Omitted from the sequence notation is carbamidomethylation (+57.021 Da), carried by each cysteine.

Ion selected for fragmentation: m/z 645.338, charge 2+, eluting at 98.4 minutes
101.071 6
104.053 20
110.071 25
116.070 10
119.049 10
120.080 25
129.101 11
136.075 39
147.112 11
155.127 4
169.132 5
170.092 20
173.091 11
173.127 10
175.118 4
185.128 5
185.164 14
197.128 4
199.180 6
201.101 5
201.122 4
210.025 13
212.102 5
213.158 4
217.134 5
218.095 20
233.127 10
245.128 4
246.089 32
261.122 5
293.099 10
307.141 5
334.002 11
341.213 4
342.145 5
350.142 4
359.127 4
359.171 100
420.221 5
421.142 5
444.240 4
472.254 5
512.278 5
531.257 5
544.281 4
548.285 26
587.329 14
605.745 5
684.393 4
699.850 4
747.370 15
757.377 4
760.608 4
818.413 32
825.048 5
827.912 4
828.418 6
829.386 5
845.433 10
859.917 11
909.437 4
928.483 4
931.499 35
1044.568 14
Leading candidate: NMLLAAQQLCK (99%)
Chemical formula: C54H96N16O16S2
Calculated monoisotopic mass: 1288.6632 Da
Intensity explained: 50%
Cleavages seen: 8 of 10
From protein: Transcription factor AP-2 gamma (TFAP2C, Q92754)
Residues: 350-360
Precursor neutral mass: 1288.661 Da
Stretches of unproven order: N1-M2, A6-Q7
Ions assigned: 101.071 imm Q; 104.053 imm M; 129.101 y1-18; 147.112 y1; 185.128 LA internal; 217.134 ML-28 internal; 218.095 a2; 245.128 ML internal; 246.089 b2; 307.141 y2; 342.145 b3-17; 359.171 b3; 420.221 y3; 472.254 b4; 531.257 y4-17; 548.285 y4; 747.370 y6; 818.413 y7; 931.499 y8; 1044.568 y9

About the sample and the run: Source organism: Homo sapiens. The sample: material: cultured cells; method: SILAC triplex (light, medium, heavy), Q Exactive HCD DDA; mixed cell types: embryonic stem cells, embryonic stem cell-derived MSC, bone marrow-derived MSC; extract: chromatin-bound protein fraction; fraction: 10. The proteins underwent trypsin digestion. Frag. method: HCD.